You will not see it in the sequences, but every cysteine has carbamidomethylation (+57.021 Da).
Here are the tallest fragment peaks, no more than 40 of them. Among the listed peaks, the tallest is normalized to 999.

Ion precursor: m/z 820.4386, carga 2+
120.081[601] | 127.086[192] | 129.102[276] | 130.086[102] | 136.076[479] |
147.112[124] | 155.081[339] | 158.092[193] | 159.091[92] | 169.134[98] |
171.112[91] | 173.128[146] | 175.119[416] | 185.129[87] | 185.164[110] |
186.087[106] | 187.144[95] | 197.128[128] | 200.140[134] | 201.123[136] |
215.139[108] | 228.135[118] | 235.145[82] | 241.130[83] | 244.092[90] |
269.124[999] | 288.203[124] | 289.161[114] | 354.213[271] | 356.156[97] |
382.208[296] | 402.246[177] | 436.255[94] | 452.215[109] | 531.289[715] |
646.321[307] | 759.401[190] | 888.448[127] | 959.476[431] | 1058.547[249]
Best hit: LSPGNLVAELN[Deamidated]EIGGR (confidence 99%)
PTMs: deamidation on N11 | Mass error: +3.0 ppm | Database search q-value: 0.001 | Measured neutral mass: 1638.863 Da
What each peak is:
175.119 → y1+
289.161 → y3+
402.246 → y4+
531.289 → y5+
646.321 → y6+
759.401 → y7+
888.448 → y8+
959.476 → y9+
1058.547 → y10+
201.123 → b2+
158.092 → y1-NH3+
452.215 → b5-NH3+
173.128 → a2+
228.135 → int(IGG)
269.124 → int(PGN)
356.156 → int(SPGN)
382.208 → int(PGNL)

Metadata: The proteins were cleaved with trypsin. Which fragmentation method? HCD.